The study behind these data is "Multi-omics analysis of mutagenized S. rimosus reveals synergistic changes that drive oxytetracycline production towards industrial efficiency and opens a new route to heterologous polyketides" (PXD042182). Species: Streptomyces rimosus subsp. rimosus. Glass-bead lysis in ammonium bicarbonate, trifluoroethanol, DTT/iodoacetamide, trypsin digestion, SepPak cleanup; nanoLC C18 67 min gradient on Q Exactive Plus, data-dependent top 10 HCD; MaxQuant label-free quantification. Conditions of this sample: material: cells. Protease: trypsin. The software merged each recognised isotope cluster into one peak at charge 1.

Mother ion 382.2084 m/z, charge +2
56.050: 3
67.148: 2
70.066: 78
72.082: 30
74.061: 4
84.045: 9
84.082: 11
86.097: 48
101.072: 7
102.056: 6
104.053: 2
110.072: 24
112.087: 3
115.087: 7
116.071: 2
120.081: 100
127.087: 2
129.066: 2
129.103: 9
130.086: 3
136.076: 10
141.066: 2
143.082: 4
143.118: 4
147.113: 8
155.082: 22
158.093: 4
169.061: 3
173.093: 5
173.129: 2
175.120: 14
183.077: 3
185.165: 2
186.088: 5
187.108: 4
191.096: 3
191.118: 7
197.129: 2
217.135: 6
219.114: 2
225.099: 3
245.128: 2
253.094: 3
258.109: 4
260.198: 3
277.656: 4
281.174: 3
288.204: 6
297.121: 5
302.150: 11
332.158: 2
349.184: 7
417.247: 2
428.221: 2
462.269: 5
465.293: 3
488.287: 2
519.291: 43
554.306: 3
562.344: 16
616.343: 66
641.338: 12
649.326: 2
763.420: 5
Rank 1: FPGISSR, strong
Elemental formula: C34H54N10O10
Calculated monoisotopic mass: 762.4024 Da
Explained intensity: 61%
Cleavages seen: 5 of 6
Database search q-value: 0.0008
Species: Streptomyces rimosus
Precursor neutral mass: 762.402 Da
Ion assignments: 70.066 is P immonium | 86.097 is L/I immonium | 112.087 is R-NH3 immonium | 120.081 is F immonium | 127.087 is int. PG-CO | 155.082 is int. PG | 158.093 is y1-NH3 | 175.120 is y1 | 217.135 is a2 | 245.128 is b2 | 302.150 is b3 | 332.158 is y3-NH3 | 349.184 is y3 | 462.269 is y4 | 519.291 is y5 | 616.343 is y6